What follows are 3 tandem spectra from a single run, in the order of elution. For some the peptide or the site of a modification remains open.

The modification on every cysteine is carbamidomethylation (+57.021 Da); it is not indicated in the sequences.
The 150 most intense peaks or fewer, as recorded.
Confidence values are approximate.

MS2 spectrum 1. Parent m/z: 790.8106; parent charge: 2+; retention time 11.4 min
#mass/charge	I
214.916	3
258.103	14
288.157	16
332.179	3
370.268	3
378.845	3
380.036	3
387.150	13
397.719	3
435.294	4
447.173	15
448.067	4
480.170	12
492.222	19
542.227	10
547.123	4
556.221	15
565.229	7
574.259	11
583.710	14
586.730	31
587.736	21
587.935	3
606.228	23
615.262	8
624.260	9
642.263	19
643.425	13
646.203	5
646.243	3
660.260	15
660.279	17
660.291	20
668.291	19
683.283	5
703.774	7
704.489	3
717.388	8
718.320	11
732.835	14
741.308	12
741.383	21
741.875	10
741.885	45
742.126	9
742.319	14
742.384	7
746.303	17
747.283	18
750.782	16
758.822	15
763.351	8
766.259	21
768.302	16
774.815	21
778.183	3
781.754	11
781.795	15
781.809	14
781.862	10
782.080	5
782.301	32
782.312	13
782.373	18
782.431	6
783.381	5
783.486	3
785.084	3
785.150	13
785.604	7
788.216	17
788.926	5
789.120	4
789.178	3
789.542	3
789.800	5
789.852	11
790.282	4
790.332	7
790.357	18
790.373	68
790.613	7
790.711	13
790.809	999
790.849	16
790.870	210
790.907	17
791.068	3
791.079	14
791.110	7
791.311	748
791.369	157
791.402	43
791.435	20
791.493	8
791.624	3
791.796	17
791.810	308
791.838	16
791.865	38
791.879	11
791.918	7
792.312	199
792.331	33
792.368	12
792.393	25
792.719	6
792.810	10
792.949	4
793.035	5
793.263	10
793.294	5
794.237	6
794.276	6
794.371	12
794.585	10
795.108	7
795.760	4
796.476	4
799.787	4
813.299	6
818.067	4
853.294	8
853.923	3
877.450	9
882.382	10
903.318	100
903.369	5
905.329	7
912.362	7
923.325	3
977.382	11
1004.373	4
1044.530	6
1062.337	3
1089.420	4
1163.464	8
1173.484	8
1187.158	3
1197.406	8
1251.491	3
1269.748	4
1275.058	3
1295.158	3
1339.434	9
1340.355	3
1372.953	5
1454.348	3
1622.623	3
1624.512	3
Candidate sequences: {"SSSETSVHCTSY[+79.9663]R": "very high"}
Formula: C59H94N19O28PS
Precursor error: +5.8 ppm
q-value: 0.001
Neutral mass: 1579.607 Da
Assignments:
y4	606.228
y5	766.259
y6	903.318
y8	1089.420
y10++	660.260
y11++	703.774
b11	1163.464
y9-H2O++	586.730
b7-H2O	660.279
precursor-H2O++	781.795
precursor++	790.809
int(TSV)	288.157

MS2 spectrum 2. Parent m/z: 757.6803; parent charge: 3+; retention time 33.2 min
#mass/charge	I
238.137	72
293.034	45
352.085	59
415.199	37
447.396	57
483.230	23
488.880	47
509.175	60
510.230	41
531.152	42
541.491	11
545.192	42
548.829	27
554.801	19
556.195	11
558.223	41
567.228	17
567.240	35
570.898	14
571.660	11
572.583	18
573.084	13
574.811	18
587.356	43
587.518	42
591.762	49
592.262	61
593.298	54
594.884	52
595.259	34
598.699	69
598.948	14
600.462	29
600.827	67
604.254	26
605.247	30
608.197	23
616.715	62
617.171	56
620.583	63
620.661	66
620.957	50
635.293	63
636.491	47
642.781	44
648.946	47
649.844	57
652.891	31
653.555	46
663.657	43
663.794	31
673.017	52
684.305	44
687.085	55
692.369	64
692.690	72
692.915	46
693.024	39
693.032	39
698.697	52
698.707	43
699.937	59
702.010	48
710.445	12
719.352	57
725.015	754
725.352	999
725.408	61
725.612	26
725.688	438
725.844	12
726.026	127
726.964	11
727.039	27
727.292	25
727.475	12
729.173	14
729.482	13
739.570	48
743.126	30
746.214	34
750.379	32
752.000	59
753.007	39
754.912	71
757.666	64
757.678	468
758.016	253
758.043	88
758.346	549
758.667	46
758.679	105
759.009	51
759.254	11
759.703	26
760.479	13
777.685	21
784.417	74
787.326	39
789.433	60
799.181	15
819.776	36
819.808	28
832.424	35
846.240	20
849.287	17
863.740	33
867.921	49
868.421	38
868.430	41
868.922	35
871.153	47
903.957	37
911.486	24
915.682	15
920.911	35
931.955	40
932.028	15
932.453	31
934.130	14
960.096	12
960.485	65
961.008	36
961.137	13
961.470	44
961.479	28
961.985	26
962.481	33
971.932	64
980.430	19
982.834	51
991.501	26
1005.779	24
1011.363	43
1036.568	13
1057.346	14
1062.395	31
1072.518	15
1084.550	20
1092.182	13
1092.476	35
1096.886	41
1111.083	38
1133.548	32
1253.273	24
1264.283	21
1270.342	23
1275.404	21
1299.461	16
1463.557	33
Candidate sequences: {"S[+79.9663]PSGGAAGPLLTPSQS[+79.9663]LDGSRR": "very low", "S[+79.9663]PSGGAAGPLLTPS[+79.9663]QSLDGSRR": "very low", "S[+79.9663]PSGGAAGPLLTPSQSLDGS[+79.9663]RR": "very low"}
Positional isomers that this scan does not fully resolve.
Neutral mass: 2270.019 Da
Assignments (top candidate):
y4++	238.137
y10++	591.762
y15++	832.424
y16++	867.921
y18++	931.955
y19++	960.485
b3	352.085
b7	608.197
y8-H2O	980.430
y10-H3PO4	1084.550
y11-H3PO4++	593.298
y12-H3PO4++	649.844
y14-H3PO4++	754.912
y19-H3PO4++	911.486
b7-H3PO4	510.230
b8-H3PO4	567.240
b12-H3PO4	991.501
precursor-H3PO4+++	725.015
precursor-NH3+++	752.000
precursor+++	757.666
y10++ iso1	592.262
precursor-H3PO4+++ iso1	725.352
precursor-H3PO4+++ iso2	725.688
precursor-H3PO4+++ iso3	726.026
y16++ iso1	868.421
y16++ iso1	868.430
y16++ iso2	868.922
y18++ iso1	932.453

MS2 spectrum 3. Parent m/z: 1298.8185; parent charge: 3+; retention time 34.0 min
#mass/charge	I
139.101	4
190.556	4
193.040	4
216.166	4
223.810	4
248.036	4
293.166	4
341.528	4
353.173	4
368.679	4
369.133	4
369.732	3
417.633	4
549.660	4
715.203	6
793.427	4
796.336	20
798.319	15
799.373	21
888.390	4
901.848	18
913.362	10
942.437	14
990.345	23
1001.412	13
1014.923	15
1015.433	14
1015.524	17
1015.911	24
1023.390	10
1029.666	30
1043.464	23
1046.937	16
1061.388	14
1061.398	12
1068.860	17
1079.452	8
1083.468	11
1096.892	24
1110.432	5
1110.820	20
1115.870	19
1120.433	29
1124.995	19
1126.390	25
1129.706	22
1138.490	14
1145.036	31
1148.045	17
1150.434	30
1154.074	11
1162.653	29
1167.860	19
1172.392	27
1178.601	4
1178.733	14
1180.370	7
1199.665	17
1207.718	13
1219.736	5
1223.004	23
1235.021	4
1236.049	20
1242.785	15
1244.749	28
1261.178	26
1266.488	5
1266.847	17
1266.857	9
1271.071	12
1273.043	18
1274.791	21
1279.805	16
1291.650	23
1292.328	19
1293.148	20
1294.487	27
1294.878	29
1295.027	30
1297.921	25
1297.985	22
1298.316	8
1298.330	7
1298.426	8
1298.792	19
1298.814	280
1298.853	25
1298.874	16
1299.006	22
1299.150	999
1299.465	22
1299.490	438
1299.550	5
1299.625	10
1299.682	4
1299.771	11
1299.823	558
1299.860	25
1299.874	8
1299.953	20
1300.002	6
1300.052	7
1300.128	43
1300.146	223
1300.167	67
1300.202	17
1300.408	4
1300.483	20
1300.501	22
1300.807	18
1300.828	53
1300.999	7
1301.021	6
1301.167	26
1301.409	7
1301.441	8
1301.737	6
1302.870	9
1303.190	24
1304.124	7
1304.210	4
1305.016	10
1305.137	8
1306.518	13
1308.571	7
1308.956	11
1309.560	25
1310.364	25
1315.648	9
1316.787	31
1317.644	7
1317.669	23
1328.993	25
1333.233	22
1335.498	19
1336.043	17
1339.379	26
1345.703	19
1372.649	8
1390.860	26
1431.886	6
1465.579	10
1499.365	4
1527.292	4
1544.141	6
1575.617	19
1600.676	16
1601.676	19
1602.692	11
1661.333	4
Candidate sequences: {"GSAPHSES[+79.9663]DLPEQEEEILGS[+79.9663]DDDEQEDPNDYCK": "very low", "GSAPHS[+79.9663]ESDLPEQEEEILGS[+79.9663]DDDEQEDPNDYCK": "very low", "GS[+79.9663]APHSESDLPEQEEEILGS[+79.9663]DDDEQEDPNDYCK": "very low"}
Positional isomers that this scan does not fully resolve.
Neutral mass: 3893.434 Da
Assignments (top candidate):
y6	796.336
y16++	990.345
b10	1061.398
b16++	901.848
b18++	1014.923
y8-NH3	1023.390
y9-H2O	1150.434
y24-NH3++	1465.579
precursor-NH3+++	1293.148
precursor+++	1298.814
b18++ iso1	1015.433

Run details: The sample was prepared from Homo sapiens. Experimental condition: strain: HEK293T; material: cell lysate; extract: TiO2 phosphopeptide enrichment. Digestion enzyme: trypsin.